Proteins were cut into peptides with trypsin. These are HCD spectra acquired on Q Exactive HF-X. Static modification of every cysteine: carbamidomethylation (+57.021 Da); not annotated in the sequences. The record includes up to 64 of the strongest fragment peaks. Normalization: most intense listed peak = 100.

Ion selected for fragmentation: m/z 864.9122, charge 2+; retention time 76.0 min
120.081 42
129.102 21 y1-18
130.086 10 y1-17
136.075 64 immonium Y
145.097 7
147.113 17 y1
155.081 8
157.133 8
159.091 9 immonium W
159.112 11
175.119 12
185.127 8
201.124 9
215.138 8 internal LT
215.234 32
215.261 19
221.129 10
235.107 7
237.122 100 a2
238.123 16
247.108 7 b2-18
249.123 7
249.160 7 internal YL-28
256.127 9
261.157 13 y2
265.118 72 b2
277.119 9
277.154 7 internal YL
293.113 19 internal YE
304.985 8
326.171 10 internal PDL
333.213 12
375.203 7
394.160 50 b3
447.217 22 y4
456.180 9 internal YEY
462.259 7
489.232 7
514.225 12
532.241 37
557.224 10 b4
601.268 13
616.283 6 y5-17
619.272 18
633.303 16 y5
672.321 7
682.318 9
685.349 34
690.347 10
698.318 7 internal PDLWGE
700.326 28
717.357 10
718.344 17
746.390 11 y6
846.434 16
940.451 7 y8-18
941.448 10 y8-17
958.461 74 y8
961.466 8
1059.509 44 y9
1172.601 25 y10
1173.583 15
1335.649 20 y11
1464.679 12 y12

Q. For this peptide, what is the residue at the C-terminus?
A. The residue is lysine (K).

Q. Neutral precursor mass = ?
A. Neutral mass: 1727.810 Da; formula: (m/z − 1.00728) × 2.

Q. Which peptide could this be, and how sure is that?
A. TYEYLTPDLWGENK
Estimated confidence: 0.99

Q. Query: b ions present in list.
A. b2, b3 and b4.